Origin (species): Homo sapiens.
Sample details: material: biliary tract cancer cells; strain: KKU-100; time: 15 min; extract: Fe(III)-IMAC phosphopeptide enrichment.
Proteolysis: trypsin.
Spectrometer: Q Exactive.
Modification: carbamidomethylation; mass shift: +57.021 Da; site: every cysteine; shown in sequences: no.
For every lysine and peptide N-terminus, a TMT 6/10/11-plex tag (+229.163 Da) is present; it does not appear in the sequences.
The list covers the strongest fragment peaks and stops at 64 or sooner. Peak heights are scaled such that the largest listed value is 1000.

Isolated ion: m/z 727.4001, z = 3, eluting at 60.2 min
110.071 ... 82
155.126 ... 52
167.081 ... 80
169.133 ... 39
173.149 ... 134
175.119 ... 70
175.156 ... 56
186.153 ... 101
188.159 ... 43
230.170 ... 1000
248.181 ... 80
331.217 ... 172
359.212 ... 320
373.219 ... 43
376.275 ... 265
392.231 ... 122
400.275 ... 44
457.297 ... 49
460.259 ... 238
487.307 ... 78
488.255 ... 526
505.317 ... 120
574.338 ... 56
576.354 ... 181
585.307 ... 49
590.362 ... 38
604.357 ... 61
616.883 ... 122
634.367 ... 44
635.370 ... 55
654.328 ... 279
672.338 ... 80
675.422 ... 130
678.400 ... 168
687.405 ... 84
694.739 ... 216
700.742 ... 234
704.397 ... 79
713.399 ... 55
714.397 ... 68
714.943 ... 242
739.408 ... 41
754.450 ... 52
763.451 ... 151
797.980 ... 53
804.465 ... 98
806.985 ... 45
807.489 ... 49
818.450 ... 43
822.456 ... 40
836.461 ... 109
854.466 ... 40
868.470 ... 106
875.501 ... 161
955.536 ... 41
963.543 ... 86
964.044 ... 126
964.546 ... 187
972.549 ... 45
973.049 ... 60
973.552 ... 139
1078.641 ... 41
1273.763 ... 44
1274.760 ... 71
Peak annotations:
376.275 → y1
505.317 → y2
576.354 → y3
675.422 → y4
804.465 → y5
875.501 → y6
616.883 → y7²⁺
714.943 → y9²⁺
359.212 → b1
488.255 → b2
585.307 → b3
487.307 → y2-H2O
797.980 → y11-H3PO4²⁺
654.328 → b4-H3PO4
604.357 → b7-H3PO4²⁺
704.397 → b9-H3PO4²⁺
331.217 → a1
460.259 → a2
694.739 → parent-H3PO4³⁺
230.170 → intact tag
Best hit: EEPS(ph)PVKAEVAEK (99%)
Modified residues: phosphorylation on S4
Formula: C85[13C]12H162N18[15N]3O32P
Theoretical neutral mass: 2179.1746 Da
Mass error: +1.8 ppm
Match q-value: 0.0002
Species: Homo sapiens
Observed mass: 2179.178 Da
Order not fixed by the main ion series: P5-V6